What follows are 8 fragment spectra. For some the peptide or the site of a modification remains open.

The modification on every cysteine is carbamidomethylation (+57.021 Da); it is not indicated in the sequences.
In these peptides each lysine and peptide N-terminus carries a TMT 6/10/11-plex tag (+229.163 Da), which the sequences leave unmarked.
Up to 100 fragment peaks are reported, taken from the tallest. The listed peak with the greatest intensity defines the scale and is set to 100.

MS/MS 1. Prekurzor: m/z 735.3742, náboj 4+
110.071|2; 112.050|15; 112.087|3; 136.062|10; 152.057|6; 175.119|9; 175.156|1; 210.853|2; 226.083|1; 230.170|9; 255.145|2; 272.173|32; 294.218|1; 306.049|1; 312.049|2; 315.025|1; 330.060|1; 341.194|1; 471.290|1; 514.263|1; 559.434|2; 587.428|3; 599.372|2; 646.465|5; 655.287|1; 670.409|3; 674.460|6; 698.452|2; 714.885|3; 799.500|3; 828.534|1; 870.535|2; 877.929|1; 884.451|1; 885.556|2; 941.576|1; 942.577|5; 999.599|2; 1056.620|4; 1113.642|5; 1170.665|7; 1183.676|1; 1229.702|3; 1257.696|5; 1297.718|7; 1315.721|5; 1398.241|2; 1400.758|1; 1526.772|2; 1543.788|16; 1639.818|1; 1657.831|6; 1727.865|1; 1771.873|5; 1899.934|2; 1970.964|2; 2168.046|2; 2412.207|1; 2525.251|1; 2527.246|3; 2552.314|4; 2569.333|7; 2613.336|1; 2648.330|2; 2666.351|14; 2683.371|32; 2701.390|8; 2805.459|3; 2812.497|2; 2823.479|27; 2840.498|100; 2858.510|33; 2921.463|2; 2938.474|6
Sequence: KSPGGGGGGGSGNDNNQAATKS[Phospho]PR
Reliability: 99%
Chemical formula: C108[13C]12H200N36[15N]3O44P
Assignments: 112.087 = immonium R-NH3 | 175.119 = y1+ | 230.170 = whole tag | 255.145 = y2-NH3+ | 272.173 = y2+ | 294.218 = b1++ | 341.194 = y3-H3PO4+ | 471.290 = y7-H3PO4++ | 559.434 = a1+ | 587.428 = b1+ | 646.465 = a2+ | 674.460 = b2+ | 698.452 = y4-H3PO4+ | 714.885 = b13++ | 799.500 = y5-H3PO4+ | 828.534 = b4+ | 870.535 = y6-H3PO4+ | 877.929 = b16-NH3++ | 885.556 = b5+ | 941.576 = y7-H3PO4+ | 942.577 = b6+ | 999.599 = b7+ | 1056.620 = b8+ | 1113.642 = b9+ | 1170.665 = b10+ | 1183.676 = y9-H3PO4+ | 1229.702 = a11+ | 1257.696 = b11+ | 1297.718 = y10-H3PO4+ | 1526.772 = b14-NH3+ | 1543.788 = b14+ | 1639.818 = b15-H2O+ | 1657.831 = b15+ | 1727.865 = y15-H3PO4+ | 1771.873 = b16+ | 1899.934 = b17+ | 1970.964 = b18+ | 2569.333 = b22-H3PO4+ | 2938.474 = parent+

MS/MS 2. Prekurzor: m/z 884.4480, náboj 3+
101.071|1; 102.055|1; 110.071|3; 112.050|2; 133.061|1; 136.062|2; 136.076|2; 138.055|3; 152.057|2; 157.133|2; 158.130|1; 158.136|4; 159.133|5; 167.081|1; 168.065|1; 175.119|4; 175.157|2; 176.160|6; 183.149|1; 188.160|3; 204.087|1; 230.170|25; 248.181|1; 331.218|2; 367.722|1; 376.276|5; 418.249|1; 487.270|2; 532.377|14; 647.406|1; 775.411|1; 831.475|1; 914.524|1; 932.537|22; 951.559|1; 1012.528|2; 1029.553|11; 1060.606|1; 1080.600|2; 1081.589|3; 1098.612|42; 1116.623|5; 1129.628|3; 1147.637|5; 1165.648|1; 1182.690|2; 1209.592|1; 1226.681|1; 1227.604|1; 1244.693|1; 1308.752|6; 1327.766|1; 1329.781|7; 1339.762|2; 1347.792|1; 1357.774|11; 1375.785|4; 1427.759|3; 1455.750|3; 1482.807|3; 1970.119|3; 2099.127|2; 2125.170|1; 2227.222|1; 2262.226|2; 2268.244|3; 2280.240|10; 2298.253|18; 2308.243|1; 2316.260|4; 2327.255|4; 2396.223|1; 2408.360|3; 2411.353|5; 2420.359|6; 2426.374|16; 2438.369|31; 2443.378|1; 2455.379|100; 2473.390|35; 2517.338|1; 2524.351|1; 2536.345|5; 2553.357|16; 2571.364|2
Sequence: TSS[Phospho]KESSPIPS[Phospho]PTSDRK
Reliability: 80%
Also possible: TS[Phospho]SKESSPIPS[Phospho]PTSDRK, 10%; TSSKESS[Phospho]PIPS[Phospho]PTSDRK, 5%
The site of the modification is ambiguous.
Assignments (best match): 102.055 = immonium E | 230.170 = whole tag | 331.218 = b1+ | 367.722 = y4++ | 376.276 = y1+ | 418.249 = b2+ | 487.270 = b3-H3PO4+ | 532.377 = y2+ | 647.406 = y3+ | 914.524 = y6-H2O+ | 932.537 = y6+ | 1060.606 = b6-H3PO4+ | 1098.612 = y8-H3PO4+ | 1147.637 = b7-H3PO4+ | 1227.604 = b7-H2O+ | 1244.693 = b8-H3PO4+ | 1308.752 = y10-H3PO4+ | 1357.774 = b9-H3PO4+ | 1427.759 = a9+ | 1455.750 = b9+ | 1482.807 = y12-H3PO4+

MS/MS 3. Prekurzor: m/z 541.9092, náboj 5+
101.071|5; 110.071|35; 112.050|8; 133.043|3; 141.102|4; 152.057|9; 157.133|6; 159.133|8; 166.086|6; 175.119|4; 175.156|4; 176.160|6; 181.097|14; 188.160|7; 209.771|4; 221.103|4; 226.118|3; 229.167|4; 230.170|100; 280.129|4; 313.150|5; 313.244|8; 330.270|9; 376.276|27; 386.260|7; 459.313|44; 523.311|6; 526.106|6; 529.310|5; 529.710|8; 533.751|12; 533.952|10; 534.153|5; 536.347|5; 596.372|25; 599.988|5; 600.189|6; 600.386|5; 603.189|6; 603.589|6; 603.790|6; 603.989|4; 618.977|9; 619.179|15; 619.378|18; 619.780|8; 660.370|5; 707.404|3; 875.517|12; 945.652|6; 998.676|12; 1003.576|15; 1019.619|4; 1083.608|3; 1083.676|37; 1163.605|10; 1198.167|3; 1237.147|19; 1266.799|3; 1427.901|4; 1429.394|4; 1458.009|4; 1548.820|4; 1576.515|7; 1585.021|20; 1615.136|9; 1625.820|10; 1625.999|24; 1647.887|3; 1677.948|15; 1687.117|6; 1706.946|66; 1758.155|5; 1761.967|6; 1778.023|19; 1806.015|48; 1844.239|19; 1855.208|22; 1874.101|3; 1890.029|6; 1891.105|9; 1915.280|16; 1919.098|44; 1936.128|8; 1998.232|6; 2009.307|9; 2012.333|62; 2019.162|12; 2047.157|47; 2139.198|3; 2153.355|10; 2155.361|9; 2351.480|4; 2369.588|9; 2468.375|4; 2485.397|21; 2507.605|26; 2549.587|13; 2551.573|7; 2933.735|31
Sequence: QCKQCANKVLQHM[Oxidation]K
Reliability: 90%
Chemical formula: C104[13C]16H205N29[15N]4O30S3
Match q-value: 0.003
Assignments: 101.071 = immonium Q | 110.071 = immonium H | 133.043 = immonium C(cam) | 230.170 = whole tag | 376.276 = y1+ | 459.313 = y2-CH4SO+ | 523.311 = y2+ | 596.372 = y3-CH4SO+ | 660.370 = y3+ | 875.517 = b3+ | 1003.576 = b4+ | 1163.605 = b5+

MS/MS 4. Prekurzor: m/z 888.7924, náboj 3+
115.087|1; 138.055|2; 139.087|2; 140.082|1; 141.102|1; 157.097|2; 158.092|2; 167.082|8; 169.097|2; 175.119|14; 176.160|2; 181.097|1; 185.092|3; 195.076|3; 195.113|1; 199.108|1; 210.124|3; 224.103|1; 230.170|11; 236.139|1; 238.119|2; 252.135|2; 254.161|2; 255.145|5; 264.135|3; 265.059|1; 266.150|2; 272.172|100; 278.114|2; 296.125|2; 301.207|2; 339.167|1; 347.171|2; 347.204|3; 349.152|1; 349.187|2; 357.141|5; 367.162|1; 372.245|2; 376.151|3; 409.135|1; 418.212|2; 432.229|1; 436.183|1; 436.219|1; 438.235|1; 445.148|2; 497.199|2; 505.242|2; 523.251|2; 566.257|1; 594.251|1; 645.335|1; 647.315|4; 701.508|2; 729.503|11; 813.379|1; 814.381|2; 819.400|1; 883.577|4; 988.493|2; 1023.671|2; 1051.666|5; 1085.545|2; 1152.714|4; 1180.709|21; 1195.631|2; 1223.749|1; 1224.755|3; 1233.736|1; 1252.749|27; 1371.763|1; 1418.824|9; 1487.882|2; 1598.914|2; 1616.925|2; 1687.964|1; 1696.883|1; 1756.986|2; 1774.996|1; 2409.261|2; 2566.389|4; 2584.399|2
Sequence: SDSQQAVKS[Phospho]PPLLESPDATR
Reliability: 80%
Also possible: SDSQQAVKSPPLLES[Phospho]PDATR, 10%
The site of the modification is ambiguous.
Assignments (best match): 158.092 = y1-NH3+ | 175.119 = y1+ | 230.170 = whole tag | 347.204 = y3+ | 432.229 = b2+ | 647.315 = b4+ | 1195.631 = y11+ | 1371.763 = b9-H3PO4+

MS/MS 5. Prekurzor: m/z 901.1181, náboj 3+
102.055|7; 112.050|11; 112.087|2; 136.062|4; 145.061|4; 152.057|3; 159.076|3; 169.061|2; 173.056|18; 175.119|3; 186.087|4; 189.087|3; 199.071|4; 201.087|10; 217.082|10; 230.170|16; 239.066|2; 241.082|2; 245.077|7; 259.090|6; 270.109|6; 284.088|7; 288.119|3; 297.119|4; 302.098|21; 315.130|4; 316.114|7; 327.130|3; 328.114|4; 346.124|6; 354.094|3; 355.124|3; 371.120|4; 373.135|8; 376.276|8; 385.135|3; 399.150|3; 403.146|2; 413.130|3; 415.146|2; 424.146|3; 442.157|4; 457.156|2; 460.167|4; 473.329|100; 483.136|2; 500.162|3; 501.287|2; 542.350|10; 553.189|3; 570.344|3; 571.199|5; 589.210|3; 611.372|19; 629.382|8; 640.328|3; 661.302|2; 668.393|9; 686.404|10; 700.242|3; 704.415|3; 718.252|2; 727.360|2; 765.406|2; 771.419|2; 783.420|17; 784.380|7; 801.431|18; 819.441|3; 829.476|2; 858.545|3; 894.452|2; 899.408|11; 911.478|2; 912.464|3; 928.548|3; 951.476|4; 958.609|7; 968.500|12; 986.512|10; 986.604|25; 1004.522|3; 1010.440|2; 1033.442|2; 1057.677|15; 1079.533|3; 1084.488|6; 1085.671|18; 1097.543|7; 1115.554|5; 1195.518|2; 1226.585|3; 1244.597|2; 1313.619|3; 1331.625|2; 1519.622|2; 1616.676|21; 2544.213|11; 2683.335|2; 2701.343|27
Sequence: AAEKQVPGGGGGGGSGGGGGSGGGGSGGGR
Reliability: 90%
Chemical formula: C101[13C]8H179N37[15N]2O41
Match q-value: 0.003
Assignments: 102.055 = immonium E | 112.087 = immonium R-NH3 | 175.119 = y1+ | 230.170 = whole tag | 501.287 = b3+ | 611.372 = b8-H2O++ | 661.302 = y9+ | 668.393 = b10-H2O++ | 858.545 = b4+ | 911.478 = b18-H2O++ | 958.609 = a5+ | 968.500 = b20-H2O++ | 986.604 = b5+ | 1033.442 = y15+ | 1057.677 = a6+ | 1085.671 = b6+ | 1519.622 = y23+ | 1616.676 = y24+ | 2701.343 = parent+

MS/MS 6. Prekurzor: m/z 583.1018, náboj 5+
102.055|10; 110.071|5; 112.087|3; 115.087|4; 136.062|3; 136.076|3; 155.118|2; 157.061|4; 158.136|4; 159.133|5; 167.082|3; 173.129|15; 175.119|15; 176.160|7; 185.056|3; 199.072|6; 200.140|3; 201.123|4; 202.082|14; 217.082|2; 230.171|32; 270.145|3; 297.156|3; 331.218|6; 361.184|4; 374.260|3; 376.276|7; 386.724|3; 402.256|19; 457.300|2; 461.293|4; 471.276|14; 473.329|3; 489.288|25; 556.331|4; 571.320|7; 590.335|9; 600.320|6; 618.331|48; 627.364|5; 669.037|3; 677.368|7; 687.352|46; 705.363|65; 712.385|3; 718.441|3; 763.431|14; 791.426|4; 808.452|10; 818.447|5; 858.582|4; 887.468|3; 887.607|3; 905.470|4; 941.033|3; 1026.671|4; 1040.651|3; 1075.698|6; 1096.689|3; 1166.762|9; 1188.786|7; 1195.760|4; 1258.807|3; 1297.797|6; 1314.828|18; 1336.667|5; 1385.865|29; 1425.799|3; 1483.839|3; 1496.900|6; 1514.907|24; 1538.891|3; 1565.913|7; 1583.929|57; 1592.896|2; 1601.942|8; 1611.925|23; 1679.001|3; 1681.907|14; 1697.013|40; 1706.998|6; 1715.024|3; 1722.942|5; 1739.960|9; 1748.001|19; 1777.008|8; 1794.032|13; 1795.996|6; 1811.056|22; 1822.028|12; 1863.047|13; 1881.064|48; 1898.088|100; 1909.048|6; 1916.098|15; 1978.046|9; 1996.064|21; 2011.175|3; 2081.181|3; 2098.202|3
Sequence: TASESIS[Phospho]NLSEAGS[Phospho]IKKGER
Reliability: 80%
Also possible: TASESISNLS[Phospho]EAGS[Phospho]IKKGER, 20%
The site of the modification is ambiguous.
Assignments (best match): 102.055 = immonium E | 112.087 = immonium R-NH3 | 175.119 = y1+ | 230.171 = whole tag | 331.218 = b1+ | 361.184 = y3+ | 374.260 = a2+ | 402.256 = b2+ | 461.293 = a3+ | 471.276 = b3-H2O+ | 489.288 = b3+ | 590.335 = a4+ | 600.320 = b4-H2O+ | 618.331 = b4+ | 677.368 = a5+ | 687.352 = b5-H2O+ | 705.363 = b5+ | 718.441 = y4+ | 818.447 = b6+ | 887.468 = b7-H3PO4+ | 1075.698 = y5+ | 1188.786 = y6+ | 1314.828 = y8-H3PO4+ | 1385.865 = y9-H3PO4+ | 1483.839 = y9+ | 1514.907 = y10-H3PO4+ | 1601.942 = y11-H3PO4+ | 1681.907 = y11-H2O+ | 1715.024 = y12-H3PO4+ | 1909.048 = y13-H2O+ | 1996.064 = y14-H3PO4+

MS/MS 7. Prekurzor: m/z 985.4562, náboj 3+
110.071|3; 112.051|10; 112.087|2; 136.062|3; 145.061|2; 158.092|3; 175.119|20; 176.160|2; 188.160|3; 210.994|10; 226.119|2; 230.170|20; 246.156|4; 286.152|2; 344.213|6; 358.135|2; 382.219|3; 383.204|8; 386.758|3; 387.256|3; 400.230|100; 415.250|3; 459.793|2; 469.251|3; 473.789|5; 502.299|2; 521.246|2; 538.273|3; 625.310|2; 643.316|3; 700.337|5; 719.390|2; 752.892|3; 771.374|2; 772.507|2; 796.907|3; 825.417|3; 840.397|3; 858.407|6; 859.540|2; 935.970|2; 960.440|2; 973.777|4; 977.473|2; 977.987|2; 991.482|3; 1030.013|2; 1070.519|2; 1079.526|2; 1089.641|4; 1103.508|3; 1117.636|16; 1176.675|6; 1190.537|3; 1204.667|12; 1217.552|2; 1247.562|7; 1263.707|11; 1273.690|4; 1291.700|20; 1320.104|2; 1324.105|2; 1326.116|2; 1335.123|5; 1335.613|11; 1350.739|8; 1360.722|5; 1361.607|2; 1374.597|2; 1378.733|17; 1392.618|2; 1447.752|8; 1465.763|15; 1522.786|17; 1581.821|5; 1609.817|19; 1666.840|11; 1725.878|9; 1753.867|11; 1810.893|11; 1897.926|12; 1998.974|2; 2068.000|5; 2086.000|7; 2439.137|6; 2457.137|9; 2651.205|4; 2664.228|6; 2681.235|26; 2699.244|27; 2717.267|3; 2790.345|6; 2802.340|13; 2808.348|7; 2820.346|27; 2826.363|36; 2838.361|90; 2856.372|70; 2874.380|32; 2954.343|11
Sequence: NAKSSGNSSSSGSGSGSTSAGSSS[Phospho]PGAR
Reliability: 95%
Chemical formula: C105[13C]8H191N36[15N]2O52P
Assignments: 112.087 = immonium R-NH3 | 145.061 = internal SG | 158.092 = y1-NH3+ | 175.119 = y1+ | 226.119 = internal PGA | 230.170 = whole tag | 246.156 = y2+ | 286.152 = y3-NH3+ | 344.213 = b1+ | 382.219 = y4-H2O+ | 383.204 = y4-NH3+ | 386.758 = b3++ | 387.256 = a2+ | 400.230 = y4+ | 415.250 = b2+ | 469.251 = y5-H3PO4+ | 473.789 = b5++ | 502.299 = b6++ | 643.316 = y7-H3PO4+ | 700.337 = y8-H3PO4+ | 752.892 = b12-H2O++ | 771.374 = y9-H3PO4+ | 772.507 = b3+ | 796.907 = b13-NH3++ | 825.417 = b14-NH3++ | 858.407 = y10-H3PO4+ | 859.540 = b4+ | 991.482 = b18-NH3++ | 1070.519 = b20-NH3++ | 1089.641 = a7+ | 1103.508 = y13-H3PO4+ | 1117.636 = b7+ | 1176.675 = a8+ | 1190.537 = y14-H3PO4+ | 1204.667 = b8+ | 1247.562 = y15-H3PO4+ | 1263.707 = a9+ | 1273.690 = b9-H2O+ | 1291.700 = b9+ | 1350.739 = a10+ | 1360.722 = b10-H2O+ | 1378.733 = b10+ | 1447.752 = b11-H2O+ | 1465.763 = b11+ | 1522.786 = b12+ | 1581.821 = a13+ | 1609.817 = b13+ | 1666.840 = b14+ | 1725.878 = a15+ | 1753.867 = b15+ | 1810.893 = b16+ | 1897.926 = b17+ | 1998.974 = b18+ | 2068.000 = b19-H2O+ | 2086.000 = b19+ | 2457.137 = b24-H3PO4+ | 2954.343 = parent+

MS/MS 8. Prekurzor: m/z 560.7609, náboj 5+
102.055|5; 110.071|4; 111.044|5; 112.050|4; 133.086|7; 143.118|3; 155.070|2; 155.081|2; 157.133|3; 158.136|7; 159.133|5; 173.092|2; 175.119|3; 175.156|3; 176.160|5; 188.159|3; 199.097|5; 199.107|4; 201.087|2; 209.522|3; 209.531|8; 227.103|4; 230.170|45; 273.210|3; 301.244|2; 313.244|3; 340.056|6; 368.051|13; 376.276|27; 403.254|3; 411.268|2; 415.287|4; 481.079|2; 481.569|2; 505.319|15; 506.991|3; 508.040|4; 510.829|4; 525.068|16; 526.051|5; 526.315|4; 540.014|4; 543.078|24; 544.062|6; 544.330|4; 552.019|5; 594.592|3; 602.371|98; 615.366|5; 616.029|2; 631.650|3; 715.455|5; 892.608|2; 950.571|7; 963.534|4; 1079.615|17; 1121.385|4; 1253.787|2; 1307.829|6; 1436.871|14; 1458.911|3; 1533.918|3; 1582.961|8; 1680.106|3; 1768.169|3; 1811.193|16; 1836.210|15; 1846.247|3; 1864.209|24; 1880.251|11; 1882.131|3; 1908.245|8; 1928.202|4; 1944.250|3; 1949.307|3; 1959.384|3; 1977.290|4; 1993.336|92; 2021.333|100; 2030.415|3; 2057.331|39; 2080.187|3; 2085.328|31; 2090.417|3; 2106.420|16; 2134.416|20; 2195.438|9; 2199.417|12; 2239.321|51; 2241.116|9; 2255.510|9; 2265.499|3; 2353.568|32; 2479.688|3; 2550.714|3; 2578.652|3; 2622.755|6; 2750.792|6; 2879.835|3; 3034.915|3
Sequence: M[Oxidation]LDKKKPTPIIPEK
Reliability: 90%
Chemical formula: C115[13C]20H232N23[15N]5O31S
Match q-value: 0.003
Assignments: 102.055 = immonium E | 230.170 = whole tag | 376.276 = y1+ | 505.319 = y2+ | 602.371 = y3+ | 715.455 = y4+ | 1811.193 = b8-CH4SO+ | 1908.245 = b9-CH4SO+ | 2021.333 = b10-CH4SO+ | 2057.331 = a10+ | 2085.328 = b10+ | 2134.416 = b11-CH4SO+

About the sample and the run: Sample source (organism): Homo sapiens. Digestion enzyme: trypsin. Instrument of acquisition: Q Exactive HF-X. Fragments with a clear isotope pattern were recalculated as singly charged ions.